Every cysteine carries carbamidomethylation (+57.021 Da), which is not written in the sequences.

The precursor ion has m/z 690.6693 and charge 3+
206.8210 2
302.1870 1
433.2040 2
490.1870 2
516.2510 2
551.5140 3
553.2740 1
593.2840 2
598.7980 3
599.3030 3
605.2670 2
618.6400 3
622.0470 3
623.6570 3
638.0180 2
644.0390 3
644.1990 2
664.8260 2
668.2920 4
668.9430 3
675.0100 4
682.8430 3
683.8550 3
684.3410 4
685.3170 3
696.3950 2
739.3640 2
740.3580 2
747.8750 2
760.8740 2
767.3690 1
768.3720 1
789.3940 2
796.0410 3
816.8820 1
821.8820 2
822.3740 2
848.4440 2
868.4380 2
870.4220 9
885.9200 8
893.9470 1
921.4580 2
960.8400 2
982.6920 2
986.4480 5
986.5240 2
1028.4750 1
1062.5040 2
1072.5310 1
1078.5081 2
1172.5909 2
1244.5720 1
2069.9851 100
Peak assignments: 553.27 y5+; 668.29 y6+ +D; 767.37 y7+ +V; 1078.51 y10+ +PDV; 739.36 y13++ +DRQ; 870.42 y15++ +YV; 593.28 b5+; 816.88 b14++; 2069.99 p+
Assignment: SDKYVDRQPDVVDDHPGK (0.90)
Modified residues: none; Chemical formula: C88H136N26O32; Calculated monoisotopic mass: 2068.9814 Da; Mass error: +2.3 ppm; Explained intensity: 54%; Cleavages seen: 7 of 17; Neutral mass: 2068.986 Da; Stretches of unproven order: S1-K3, Y4-V5, D6-Q8, P9-V11, H15-K18

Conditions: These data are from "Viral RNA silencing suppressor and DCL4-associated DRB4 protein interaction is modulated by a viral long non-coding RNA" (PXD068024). The sample comes from Nicotiana benthamiana. Sample conditions: material: leaf; treatment: TurboID-EYFP-p14 (bait); extract: streptavidin enrichment of biotinylated proteins; dose: 200 µM biotin; time: 40 h post-infiltration plus 6 h biotin; method: timsTOF Pro 2, DDA. Protease: trypsin.